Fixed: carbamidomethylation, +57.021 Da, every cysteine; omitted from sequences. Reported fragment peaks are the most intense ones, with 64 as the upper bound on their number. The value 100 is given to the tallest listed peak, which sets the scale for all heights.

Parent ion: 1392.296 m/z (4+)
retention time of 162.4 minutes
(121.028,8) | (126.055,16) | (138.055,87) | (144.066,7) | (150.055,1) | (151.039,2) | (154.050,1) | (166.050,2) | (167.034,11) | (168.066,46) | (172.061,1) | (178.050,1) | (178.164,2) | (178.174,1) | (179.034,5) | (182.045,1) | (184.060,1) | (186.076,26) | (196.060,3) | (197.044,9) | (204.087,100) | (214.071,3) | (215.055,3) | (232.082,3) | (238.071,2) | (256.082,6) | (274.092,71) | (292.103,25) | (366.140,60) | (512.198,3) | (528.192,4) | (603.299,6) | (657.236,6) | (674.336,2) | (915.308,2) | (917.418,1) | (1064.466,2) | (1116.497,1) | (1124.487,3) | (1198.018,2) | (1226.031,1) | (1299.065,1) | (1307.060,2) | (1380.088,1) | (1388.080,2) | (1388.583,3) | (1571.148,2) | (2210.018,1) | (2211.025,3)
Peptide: unassigned
Precursor neutral mass: 5565.155 Da

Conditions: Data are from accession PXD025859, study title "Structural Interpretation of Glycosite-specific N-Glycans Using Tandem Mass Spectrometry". Proteins were subjected to digestion with trypsin. The instrument was Orbitrap Fusion Lumos, and the fragmentation method was HCD.